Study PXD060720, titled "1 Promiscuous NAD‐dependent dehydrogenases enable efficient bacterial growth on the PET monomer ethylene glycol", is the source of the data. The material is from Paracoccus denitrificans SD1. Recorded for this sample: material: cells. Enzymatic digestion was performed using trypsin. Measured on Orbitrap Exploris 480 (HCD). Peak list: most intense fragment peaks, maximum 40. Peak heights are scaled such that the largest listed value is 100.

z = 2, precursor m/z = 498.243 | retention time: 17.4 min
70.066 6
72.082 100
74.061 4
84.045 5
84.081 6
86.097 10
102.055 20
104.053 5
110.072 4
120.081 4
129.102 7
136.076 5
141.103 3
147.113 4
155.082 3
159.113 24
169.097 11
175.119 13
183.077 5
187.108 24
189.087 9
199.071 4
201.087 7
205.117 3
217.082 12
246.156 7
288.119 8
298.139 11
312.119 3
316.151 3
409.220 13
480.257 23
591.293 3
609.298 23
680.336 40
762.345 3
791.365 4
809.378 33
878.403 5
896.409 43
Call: TADELAYGR
Probability correct: 0.85
Mods: none | Explained intensity: 13% | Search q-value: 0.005 | Source protein: ferredoxin--NADP(+) reductase (Pden_0658, A1AZS6)
Peak labels:
70.066 6 ?
72.082 100 ?
74.061 4 a1
84.045 5 imm(E-H2O)
84.081 6 ?
86.097 10 imm(L/I)
102.055 20 imm(E)
104.053 5 ?
110.072 4 ?
120.081 4 ?
129.102 7 ?
136.076 5 imm(Y)
141.103 3 ?
147.113 4 ?
155.082 3 b2-H2O
159.113 24 ?
169.097 11 ?
175.119 13 y1
183.077 5 ?
187.108 24 ?
189.087 9 ?
199.071 4 ?
201.087 7 ?
205.117 3 ?
217.082 12 ?
246.156 7 ?
288.119 8 b3
298.139 11 ?
312.119 3 ?
316.151 3 ?
409.220 13 ?
480.257 23 ?
591.293 3 ?
609.298 23 ?
680.336 40 ?
762.345 3 ?
791.365 4 ?
809.378 33 ?
878.403 5 ?
896.409 43 ?